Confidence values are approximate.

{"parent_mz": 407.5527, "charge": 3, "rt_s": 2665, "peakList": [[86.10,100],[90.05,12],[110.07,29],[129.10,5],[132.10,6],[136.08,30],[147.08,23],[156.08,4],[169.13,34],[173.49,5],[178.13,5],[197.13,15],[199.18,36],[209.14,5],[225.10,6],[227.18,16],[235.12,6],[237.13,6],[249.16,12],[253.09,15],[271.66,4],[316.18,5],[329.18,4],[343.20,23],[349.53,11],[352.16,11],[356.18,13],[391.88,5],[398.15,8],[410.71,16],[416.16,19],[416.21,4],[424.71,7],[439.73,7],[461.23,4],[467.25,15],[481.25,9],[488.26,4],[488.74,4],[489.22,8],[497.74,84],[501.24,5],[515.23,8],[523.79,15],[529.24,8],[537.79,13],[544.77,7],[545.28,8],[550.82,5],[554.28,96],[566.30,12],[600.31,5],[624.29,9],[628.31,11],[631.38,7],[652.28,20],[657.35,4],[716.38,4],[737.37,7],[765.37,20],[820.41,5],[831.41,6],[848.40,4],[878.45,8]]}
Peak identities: {"90.05": "y(1)", "147.08": "y(2)", "343.20": "y(4)", "716.38": "y(7)", "831.41": "y(8)", "416.21": "y(8)(2+)", "497.74": "y(9)(2+)", "554.28": "y(10)(2+)", "227.18": "b(2)", "878.45": "b(7)", "439.73": "b(7)(2+)", "488.26": "b(8)(2+)", "537.79": "b(9)(2+)", "566.30": "b(10)(2+)", "488.74": "y(9)-H2O(2+)", "545.28": "y(10)-H2O(2+)", "199.18": "a(2)", "169.13": "int PV-CO", "197.13": "int PV", "209.14": "int HV-CO", "225.10": "int DH-CO", "235.12": "int HP", "237.13": "int HV", "253.09": "int DH", "352.16": "int DHV", "416.16": "int YDH", "489.22": "int DHVH", "515.23": "int YDHV", "529.24": "int LYDH", "86.10": "Imm-L/I", "110.07": "Imm-H", "136.08": "Imm-Y"}
Assignment: ILYDHVHPVGA [0.99]
Theoretical neutral mass: 1219.6350 Da
Error: +1.1 ppm
Bond coverage: 8 of 10
Measured neutral mass: 1219.636 Da
Order taken from the database: H5-H7

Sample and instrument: Sampled organism(s): Homo sapiens. Conditions of this sample: run type: fraction series; strain: SK-N-MC expressing HLA-A*02:01; material: cells; health: Ewing sarcoma; treatment: interferon gamma; dose: 100 IU/mL; time: 24 h; extract: HLA class I peptides (bb7.2 immunoprecipitation); fraction: 6. Sample preparation did not include digestion with a protease. Instrument used: Orbitrap Fusion. Fragmentation used: HCD.